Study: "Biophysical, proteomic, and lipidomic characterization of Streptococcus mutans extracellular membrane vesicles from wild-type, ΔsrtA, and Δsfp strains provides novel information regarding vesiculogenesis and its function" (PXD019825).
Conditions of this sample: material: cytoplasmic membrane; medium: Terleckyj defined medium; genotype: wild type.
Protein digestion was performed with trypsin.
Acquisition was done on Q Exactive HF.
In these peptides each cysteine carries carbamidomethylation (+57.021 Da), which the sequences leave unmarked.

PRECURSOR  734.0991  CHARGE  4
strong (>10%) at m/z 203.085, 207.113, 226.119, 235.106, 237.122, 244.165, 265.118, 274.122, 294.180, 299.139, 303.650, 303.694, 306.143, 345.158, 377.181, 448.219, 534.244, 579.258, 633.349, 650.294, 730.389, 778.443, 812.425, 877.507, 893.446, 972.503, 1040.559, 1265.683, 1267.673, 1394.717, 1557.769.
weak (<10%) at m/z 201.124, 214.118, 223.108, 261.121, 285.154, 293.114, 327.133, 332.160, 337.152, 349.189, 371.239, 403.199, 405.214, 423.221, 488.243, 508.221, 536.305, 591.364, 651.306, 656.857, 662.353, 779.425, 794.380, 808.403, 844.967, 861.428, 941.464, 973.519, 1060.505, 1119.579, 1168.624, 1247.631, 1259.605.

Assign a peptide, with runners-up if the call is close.
MAAAYAAFSNGGTYYEPQYVNKIEFK
Probability: 99%

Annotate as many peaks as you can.
203.09 b2 | 207.11 internal AY-CO | 214.12 internal VN | 226.12 internal PQ | 235.11 internal AY | 237.12 internal TY-CO | 265.12 internal TY | 274.12 b3 | 293.11 internal YE | 294.18 y2 | 299.14 internal YY-CO | 306.14 internal AAY | 327.13 internal YY | 345.16 b4 | 377.18 internal YVN | 405.21 y3-H2O | 423.22 y3 | 508.22 b5 | 536.31 y4 | 579.26 b6 | 633.35 y10++ | 650.29 b7 | 730.39 internal PQYVNK | 778.44 y6 | 877.51 y7 | 1040.56 y8 | 1060.51 y18-NH3++ | 1168.62 y9 | 1265.68 y10 | 1394.72 y11 | 1557.77 y12